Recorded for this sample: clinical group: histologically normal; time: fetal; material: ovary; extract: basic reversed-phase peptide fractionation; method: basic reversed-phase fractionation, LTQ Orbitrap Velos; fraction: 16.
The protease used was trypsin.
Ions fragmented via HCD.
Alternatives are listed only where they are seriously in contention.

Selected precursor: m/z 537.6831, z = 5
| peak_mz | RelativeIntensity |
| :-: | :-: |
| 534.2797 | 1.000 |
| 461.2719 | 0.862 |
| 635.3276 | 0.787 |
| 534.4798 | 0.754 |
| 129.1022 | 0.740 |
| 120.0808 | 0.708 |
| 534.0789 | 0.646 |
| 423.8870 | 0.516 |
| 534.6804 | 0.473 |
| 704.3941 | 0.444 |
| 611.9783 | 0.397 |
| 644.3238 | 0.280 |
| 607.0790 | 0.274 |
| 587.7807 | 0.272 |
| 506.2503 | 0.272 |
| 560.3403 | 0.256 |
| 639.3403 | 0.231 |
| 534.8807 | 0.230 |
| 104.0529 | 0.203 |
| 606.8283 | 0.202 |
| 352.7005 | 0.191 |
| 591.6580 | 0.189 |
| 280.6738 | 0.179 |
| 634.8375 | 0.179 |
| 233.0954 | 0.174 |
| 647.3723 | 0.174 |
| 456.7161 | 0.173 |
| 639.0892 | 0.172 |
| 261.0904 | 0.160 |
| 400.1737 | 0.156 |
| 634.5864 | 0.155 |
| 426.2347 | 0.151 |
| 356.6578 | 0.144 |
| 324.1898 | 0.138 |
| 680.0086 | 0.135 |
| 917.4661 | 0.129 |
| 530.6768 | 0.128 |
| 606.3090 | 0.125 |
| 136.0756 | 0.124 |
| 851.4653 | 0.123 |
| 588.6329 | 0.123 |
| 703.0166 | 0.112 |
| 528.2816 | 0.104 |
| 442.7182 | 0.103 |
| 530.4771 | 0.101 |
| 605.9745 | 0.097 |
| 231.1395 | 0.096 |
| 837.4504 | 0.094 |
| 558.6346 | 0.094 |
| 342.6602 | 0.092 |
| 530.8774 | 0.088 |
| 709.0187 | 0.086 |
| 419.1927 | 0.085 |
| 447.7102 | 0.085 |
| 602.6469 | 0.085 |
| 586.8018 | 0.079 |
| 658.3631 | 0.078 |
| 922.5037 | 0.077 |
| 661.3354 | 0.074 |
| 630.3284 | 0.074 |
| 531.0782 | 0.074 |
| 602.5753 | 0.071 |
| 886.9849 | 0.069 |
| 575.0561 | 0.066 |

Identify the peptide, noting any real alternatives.
MEKGEHSIVYLKPSYAFGSVGKEK
Estimated confidence: 0.99

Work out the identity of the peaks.
461.27 is y4, 231.14 is y4(2+), 560.34 is y5, 280.67 is y5(2+), 647.37 is y6, 324.19 is y6(2+), 704.39 is y7, 352.70 is y7(2+), 851.47 is y8, 426.23 is y8(2+), 922.50 is y9, 586.80 is y11(2+), 635.33 is y12(2+), 423.89 is y12(3+), 837.45 is y15(2+), 558.63 is y15(3+), 886.98 is y16(2+), 591.66 is y16(3+), 658.36 is y18(3+), 261.09 is b2, 356.66 is b6(2+), 400.17 is b7(2+), 456.72 is b8(2+), 506.25 is b9(2+), 587.78 is b10(2+), 644.32 is b11(2+), 917.47 is b16(2+), 611.98 is b16(3+), 680.01 is b18(3+), 709.02 is b19(3+), 129.10 is y1-18, 447.71 is b8-18(2+), 233.10 is a2, 534.08 is precursor-18(5+), 534.28 is precursor-17(5+), 419.19 is int(PSYA), 104.05 is imm(M), 120.08 is imm(F), 136.08 is imm(Y), 534.48 is precursor-17(5+) 13C, 534.68 is precursor-17(5+) 13C2, 534.88 is precursor-17(5+) 13C3

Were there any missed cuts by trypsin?
Number missed: 2, directly after K3 and K22.

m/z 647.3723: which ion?
That's y6 at m/z 647.3723, in other words the last 6 residues (SVGKEK), charge 1+.